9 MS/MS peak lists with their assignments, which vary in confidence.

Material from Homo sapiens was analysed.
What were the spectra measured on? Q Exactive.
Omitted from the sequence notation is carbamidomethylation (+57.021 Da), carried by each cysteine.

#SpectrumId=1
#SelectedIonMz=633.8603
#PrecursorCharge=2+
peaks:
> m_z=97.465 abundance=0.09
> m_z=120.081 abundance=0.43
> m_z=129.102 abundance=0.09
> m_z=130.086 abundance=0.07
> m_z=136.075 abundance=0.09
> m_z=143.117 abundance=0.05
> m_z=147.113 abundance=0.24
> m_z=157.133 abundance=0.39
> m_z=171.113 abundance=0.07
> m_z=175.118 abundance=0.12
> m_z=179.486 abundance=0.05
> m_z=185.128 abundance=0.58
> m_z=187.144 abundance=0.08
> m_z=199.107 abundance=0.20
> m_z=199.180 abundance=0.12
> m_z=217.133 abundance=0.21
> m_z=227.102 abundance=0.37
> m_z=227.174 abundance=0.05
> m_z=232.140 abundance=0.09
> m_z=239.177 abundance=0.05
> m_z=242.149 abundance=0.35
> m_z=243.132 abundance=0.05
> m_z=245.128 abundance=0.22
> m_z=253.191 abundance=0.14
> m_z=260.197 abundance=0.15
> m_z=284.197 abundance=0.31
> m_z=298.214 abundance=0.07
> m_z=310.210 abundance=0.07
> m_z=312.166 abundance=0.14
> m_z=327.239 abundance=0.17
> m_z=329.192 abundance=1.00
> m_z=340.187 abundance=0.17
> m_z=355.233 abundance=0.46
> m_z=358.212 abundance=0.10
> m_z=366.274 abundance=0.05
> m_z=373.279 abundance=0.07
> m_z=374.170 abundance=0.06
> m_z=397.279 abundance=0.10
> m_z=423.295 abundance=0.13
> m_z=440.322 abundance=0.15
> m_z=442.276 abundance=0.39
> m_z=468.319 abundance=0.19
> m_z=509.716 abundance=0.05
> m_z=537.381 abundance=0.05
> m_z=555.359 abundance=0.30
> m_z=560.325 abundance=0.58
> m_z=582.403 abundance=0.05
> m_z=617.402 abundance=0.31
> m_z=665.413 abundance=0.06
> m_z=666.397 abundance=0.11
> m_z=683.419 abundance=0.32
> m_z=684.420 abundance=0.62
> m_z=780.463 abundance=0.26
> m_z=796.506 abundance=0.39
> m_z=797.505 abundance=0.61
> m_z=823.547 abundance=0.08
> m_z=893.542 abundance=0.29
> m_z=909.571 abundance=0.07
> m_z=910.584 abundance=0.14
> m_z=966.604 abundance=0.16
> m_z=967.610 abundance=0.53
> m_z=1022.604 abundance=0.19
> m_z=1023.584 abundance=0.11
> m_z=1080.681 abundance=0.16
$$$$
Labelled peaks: nothing assigned
Peptide: unassigned

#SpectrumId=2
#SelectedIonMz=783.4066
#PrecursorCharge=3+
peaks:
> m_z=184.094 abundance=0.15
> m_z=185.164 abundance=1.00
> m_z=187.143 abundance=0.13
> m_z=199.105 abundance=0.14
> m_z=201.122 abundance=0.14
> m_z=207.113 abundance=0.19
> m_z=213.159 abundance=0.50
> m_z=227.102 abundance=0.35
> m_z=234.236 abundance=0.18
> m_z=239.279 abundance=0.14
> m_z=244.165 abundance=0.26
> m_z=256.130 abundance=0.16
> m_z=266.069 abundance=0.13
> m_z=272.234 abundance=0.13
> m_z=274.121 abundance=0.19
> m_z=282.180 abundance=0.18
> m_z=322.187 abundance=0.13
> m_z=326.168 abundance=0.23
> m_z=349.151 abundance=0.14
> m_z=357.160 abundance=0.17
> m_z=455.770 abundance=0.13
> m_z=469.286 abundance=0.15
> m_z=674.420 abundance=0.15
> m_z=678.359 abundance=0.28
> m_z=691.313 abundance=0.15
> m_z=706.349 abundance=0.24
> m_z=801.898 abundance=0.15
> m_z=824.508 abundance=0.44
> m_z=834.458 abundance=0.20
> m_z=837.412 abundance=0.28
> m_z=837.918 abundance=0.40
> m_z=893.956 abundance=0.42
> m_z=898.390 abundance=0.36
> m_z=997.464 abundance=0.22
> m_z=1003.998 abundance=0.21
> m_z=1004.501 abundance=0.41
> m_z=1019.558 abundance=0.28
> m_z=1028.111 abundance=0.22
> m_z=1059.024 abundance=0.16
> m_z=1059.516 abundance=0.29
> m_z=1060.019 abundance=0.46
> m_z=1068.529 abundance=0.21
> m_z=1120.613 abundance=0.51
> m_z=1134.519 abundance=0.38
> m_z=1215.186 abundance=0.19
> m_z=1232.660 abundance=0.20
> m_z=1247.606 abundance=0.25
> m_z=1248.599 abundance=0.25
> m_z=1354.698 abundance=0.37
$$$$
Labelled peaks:
322.187	y2 +FR
898.390	y6
997.464	y7 +V
1134.519	y8 +H
1247.606	y9 +L
801.898	y12^2 +NQI
837.412	y13^2 +A
893.956	y14^2 +I
1003.998	y16^2 +GY
213.159	b2 +VI
1059.024	y17-H2O^2
1059.516	y17-NH3^2
1004.501	b17-H2O^2
185.164	a2
349.151	internal QGY
837.918	y13^2+i
1060.019	y17-NH3^2+i
1248.599	y9+i
Peptide: VIQGYIANQILHVTWCEFR via the M+1 peak, 0.99
Bonds covered: 10 of 18
From protein: Gamma-tubulin complex component 6 (TUBGCP6, Q96RT7)

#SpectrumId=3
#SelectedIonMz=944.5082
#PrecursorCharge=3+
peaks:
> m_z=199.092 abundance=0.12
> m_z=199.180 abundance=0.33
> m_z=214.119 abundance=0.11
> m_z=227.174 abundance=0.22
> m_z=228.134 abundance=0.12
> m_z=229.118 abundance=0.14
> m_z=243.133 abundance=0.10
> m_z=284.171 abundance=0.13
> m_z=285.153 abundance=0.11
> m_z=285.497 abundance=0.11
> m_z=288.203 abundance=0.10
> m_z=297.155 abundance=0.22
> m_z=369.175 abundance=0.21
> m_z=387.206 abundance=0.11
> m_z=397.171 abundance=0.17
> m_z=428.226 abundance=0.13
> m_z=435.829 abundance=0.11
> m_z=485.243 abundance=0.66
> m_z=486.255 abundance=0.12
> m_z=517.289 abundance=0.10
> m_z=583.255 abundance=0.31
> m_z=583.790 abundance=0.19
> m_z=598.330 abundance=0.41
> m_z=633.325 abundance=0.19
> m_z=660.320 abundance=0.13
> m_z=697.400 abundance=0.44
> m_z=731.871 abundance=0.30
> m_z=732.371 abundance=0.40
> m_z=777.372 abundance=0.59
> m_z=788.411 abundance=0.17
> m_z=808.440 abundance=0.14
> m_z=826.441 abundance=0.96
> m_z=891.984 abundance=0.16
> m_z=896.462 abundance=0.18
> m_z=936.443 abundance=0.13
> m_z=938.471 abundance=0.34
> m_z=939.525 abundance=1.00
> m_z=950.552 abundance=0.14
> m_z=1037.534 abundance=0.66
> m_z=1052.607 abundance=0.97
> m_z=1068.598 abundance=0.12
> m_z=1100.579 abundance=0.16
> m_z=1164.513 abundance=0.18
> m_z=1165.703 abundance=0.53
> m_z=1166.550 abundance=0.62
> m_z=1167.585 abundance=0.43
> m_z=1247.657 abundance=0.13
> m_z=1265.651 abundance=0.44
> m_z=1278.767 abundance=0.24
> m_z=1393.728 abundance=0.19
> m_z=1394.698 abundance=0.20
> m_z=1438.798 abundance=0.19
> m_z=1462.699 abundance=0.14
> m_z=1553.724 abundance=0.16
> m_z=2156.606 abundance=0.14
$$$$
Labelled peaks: nothing assigned
Peptide: unassigned

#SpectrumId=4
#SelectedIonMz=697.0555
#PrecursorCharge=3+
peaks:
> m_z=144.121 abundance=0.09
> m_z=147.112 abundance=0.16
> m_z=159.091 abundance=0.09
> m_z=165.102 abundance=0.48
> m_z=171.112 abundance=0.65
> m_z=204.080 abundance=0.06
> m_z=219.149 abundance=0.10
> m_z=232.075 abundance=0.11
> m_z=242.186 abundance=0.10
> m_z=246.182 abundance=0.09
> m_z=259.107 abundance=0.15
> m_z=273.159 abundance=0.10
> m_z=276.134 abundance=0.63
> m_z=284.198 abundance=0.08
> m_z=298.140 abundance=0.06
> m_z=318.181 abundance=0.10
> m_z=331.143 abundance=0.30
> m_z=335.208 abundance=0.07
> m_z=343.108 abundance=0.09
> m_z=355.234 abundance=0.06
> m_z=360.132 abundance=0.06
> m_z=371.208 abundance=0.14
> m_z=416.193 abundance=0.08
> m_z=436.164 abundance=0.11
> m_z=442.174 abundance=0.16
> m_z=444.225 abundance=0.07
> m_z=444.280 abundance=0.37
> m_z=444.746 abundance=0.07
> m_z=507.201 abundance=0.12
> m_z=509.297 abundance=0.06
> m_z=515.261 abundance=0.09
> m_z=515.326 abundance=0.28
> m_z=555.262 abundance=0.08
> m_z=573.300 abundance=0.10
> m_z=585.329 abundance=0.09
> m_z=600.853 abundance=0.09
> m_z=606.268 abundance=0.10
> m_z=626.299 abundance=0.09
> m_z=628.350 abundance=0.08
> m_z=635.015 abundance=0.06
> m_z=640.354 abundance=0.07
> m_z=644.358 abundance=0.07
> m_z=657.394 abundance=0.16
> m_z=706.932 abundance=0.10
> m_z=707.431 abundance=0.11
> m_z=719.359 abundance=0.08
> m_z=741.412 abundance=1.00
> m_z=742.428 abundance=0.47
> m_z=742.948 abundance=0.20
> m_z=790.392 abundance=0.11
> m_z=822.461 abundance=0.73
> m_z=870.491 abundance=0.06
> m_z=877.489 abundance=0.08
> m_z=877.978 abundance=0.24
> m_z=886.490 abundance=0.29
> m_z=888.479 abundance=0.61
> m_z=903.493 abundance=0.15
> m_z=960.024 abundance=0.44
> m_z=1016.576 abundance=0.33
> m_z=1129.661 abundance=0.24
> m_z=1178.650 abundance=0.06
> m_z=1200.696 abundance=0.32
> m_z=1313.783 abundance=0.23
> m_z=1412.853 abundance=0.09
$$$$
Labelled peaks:
147.112	y1 +K
246.182	y2 +V
444.280	y4 +PT
644.358	y6 +EA
741.412	y7 +P
371.208	y7^2
888.479	y8 +F
444.746	y8^2
1016.576	y9 +K
1129.661	y10 +L
1200.696	y11 +A
600.853	y11^2
1313.783	y12 +L
657.394	y12^2
1412.853	y13 +V
706.932	y13^2
822.461	y15^2 +CA
886.490	y16^2 +Q
960.024	y17^2 +F
640.354	y17^3
171.112	b2 +AV
318.181	b3 +F
606.268	b5 +QC
877.489	y16-H2O^2
877.978	y16-NH3^2
204.080	internal CA-CO
232.075	internal CA
242.186	internal LK
276.134	internal FQ
284.198	internal AVL
298.140	internal PEA
331.143	internal CAV
355.234	internal AVLA
360.132	internal QCA
436.164	internal FQC
444.225	internal CAVL
507.201	internal FQCA
707.431	y13^2+i
742.428	y7+i
Peptide: AVFQCAVLALKFPEAPTVK, 0.99
Bonds covered: 15 of 18
From protein: Importin-13 (IPO13, O94829)

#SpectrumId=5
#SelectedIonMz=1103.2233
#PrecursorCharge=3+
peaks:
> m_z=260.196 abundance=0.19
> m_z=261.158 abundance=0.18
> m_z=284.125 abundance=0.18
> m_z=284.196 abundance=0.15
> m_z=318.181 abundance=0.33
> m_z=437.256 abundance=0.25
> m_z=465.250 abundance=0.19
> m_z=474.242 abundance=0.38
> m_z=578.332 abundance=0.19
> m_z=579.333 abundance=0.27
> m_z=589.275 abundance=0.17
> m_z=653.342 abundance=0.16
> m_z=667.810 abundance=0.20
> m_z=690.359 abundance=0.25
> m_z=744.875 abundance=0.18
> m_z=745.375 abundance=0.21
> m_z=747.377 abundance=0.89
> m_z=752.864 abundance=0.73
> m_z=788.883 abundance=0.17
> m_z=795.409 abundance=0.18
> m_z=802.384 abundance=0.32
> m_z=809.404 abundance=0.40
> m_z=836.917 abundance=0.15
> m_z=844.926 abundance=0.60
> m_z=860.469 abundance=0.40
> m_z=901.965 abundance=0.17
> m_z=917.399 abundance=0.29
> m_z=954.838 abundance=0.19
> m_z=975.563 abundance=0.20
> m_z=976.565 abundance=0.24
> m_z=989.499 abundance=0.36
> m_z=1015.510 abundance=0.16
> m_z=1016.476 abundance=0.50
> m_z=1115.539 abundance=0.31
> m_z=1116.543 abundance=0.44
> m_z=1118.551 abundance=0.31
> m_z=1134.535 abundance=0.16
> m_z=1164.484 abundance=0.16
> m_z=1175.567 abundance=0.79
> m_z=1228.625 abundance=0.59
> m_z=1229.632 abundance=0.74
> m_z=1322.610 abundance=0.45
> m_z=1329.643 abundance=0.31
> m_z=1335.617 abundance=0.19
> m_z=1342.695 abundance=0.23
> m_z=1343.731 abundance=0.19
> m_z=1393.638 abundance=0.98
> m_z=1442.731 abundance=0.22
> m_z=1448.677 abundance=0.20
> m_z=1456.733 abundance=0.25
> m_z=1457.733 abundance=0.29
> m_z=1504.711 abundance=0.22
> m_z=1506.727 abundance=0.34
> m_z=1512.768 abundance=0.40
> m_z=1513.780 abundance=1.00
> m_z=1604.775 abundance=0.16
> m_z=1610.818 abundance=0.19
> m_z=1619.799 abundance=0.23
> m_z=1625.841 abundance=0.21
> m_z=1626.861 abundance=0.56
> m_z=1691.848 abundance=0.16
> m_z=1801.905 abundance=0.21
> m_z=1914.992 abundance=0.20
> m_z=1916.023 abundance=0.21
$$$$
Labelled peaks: nothing assigned
Peptide: no peptide assigned

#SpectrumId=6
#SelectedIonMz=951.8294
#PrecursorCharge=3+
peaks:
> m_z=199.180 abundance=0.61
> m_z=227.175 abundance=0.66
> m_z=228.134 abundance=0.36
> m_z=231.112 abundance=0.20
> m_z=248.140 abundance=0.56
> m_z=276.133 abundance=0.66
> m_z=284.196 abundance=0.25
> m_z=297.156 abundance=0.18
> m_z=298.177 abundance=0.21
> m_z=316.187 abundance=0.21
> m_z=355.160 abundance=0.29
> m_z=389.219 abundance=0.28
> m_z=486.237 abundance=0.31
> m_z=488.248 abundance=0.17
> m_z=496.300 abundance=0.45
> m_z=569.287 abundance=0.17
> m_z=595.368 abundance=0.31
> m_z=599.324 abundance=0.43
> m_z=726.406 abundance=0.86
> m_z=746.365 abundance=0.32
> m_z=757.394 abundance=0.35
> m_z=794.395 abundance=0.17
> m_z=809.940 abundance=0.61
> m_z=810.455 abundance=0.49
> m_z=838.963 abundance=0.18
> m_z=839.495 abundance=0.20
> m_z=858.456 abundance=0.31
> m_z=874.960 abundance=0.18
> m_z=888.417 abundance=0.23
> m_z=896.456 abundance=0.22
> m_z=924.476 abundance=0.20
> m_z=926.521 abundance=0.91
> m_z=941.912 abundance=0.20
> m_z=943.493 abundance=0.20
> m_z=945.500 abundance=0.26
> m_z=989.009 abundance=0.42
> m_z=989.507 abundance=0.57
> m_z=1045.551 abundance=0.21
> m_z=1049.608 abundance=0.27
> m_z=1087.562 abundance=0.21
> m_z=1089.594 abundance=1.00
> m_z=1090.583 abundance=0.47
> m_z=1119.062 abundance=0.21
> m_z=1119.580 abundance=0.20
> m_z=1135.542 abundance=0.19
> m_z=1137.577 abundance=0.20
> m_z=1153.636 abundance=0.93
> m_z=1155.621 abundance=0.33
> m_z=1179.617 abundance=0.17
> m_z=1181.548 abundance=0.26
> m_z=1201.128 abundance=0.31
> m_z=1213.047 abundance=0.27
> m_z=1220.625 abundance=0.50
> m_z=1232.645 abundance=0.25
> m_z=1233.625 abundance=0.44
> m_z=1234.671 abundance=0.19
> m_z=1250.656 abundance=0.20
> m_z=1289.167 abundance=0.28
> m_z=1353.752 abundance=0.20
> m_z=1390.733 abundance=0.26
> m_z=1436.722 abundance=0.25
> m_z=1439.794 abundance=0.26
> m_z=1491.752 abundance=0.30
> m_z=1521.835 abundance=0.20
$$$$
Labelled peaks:
496.300	y4
595.368	y5 +V
726.406	y6 +M
839.495	y7 +I
926.521	y8 +S
1089.594	y9 +Y
1220.625	y10 +M
1390.733	y12 +GL
1491.752	y13 +T
874.960	y15^2 +KE
989.009	y17^2 +PM
1045.551	y18^2 +L
1119.062	y19^2 +M[Oxidation]
1289.167	y22^2 +INL
276.133	b2 +QF
389.219	b3 +I
1232.645	b10
486.237	b4-NH3
599.324	b5-NH3
858.456	b7-H2O
248.140	a2
945.500	parent-H2O^3
228.134	internal IN
231.112	internal MV
488.248	internal INLM[Oxidation]
989.507	y17^2+i
1090.583	y9+i
1119.580	y19^2+i
Peptide: QFINLM[Oxidation]LPMKETGLMYSIMVHALR via the M+1 peak, 0.99
Bonds covered: 16 of 23
From protein: DNA-dependent protein kinase catalytic subunit (PRKDC, P78527)

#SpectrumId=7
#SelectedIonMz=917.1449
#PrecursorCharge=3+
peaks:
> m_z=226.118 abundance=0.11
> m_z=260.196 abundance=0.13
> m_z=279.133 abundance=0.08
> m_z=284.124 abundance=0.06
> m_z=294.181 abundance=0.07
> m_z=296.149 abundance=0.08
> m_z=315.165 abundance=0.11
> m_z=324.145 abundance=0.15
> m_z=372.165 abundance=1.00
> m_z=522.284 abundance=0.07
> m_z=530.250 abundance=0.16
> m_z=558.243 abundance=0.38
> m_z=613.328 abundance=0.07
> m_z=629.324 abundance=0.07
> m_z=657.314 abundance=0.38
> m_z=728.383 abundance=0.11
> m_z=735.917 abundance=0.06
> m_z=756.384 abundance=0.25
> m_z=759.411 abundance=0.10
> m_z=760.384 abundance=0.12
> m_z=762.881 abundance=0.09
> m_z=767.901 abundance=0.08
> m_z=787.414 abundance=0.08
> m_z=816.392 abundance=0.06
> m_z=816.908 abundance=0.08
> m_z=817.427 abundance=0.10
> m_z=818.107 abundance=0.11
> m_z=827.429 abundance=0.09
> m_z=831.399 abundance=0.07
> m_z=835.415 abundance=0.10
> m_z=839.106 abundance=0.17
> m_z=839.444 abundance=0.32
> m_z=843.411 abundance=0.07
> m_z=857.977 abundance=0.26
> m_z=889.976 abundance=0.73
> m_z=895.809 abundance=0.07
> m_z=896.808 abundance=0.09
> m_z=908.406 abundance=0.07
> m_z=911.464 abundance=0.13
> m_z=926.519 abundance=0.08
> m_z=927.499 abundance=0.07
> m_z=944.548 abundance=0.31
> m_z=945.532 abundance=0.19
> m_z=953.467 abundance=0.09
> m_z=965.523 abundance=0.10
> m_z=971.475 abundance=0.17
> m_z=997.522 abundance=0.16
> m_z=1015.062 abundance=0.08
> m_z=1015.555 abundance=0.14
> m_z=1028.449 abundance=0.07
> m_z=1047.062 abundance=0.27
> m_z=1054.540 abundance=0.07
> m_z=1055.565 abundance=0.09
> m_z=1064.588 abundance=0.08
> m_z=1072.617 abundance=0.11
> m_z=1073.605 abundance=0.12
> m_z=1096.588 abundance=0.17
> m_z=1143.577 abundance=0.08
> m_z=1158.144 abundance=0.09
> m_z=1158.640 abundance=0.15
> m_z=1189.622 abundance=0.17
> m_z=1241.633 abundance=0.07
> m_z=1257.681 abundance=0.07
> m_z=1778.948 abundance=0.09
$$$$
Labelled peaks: nothing assigned
Peptide: no reliable match

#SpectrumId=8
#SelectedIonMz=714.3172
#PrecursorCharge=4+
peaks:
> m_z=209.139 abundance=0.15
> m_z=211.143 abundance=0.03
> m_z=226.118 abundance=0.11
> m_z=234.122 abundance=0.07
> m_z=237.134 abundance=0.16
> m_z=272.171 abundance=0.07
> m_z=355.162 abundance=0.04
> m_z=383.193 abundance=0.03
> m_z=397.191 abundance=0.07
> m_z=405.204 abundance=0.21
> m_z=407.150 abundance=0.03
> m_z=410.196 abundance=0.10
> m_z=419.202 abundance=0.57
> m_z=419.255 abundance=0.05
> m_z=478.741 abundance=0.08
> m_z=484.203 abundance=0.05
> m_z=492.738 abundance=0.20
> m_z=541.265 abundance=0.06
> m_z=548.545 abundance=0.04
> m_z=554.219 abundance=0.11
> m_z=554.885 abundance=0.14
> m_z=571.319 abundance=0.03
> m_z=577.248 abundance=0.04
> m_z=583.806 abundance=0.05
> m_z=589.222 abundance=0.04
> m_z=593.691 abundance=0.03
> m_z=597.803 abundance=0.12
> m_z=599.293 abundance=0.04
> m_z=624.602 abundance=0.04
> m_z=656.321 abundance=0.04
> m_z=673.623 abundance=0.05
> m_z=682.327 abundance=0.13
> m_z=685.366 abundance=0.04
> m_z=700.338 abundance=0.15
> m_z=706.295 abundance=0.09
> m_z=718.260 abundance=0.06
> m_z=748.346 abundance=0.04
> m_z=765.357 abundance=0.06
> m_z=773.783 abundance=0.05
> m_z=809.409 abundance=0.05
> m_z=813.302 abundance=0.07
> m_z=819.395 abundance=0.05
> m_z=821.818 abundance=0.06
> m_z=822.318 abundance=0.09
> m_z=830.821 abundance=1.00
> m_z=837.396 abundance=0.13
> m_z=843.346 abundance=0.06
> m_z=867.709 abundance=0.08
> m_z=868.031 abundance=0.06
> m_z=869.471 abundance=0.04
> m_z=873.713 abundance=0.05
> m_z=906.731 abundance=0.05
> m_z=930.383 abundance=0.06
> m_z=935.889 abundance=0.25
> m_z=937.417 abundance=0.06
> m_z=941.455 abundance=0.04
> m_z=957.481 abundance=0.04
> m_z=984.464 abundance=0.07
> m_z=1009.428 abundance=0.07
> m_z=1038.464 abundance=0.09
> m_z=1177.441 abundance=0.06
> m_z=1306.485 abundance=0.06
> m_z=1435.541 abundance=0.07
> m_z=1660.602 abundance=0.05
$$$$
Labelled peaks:
577.248	y4
706.295	y5 +E
843.346	y6 +H
930.383	y7 +S
1177.441	y9 +SC
589.222	y9^2
1306.485	y10 +E
1435.541	y11 +E
718.260	y11^2
830.821	y13^2 +PQ
554.219	y13^3
935.889	y15^2 +PI
1009.428	y16^2 +F
237.134	b2 +HV
599.293	b5 +QYA
700.338	b6 +T
837.396	b7 +H
419.202	b7^2
984.464	b8 +F
492.738	b8^2
541.265	b9^2 +P
597.803	b10^2 +I
773.783	y12-NH3^2
821.818	y13-H2O^2
822.318	y13-NH3^2
682.327	b6-H2O
819.395	b7-H2O
410.196	b7-H2O^2
209.139	a2
809.409	a7
211.143	internal PI
226.118	internal PQ
355.162	internal PQE
484.203	internal PQEE
Peptide: HVQYATHFPIPQEESCSHECNQR, 0.99
Bonds covered: 14 of 22
From protein: Mediator of RNA polymerase II transcription subunit 12 (MED12, Q93074)

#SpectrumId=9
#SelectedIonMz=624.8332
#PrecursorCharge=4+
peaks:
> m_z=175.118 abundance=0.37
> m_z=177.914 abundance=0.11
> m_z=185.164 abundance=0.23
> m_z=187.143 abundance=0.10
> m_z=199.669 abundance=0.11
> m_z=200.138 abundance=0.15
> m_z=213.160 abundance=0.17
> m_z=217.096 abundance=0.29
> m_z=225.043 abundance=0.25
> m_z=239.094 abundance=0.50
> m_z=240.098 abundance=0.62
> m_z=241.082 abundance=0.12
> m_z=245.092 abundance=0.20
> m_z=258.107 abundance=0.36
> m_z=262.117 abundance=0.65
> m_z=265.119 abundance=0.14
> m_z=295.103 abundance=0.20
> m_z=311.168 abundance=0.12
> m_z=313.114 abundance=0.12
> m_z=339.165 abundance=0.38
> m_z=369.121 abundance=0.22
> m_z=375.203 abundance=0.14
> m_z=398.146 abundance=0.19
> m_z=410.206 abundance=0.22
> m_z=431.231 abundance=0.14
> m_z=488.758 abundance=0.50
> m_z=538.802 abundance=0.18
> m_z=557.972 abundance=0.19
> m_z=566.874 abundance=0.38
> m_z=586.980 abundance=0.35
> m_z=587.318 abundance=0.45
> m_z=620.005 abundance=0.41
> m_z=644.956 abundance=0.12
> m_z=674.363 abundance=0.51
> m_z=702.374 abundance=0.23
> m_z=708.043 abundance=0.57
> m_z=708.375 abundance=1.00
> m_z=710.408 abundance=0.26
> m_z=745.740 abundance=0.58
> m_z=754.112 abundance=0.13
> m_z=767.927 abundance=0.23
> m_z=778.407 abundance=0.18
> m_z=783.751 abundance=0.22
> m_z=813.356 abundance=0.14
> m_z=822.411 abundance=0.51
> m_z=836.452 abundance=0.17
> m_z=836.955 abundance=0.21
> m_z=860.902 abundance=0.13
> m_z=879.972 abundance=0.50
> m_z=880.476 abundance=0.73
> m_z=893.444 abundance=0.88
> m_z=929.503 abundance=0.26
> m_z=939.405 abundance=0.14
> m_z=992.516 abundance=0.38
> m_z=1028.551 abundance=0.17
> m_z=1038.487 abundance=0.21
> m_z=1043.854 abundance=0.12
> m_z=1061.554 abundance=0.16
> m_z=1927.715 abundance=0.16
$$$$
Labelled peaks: nothing assigned
Peptide: unknown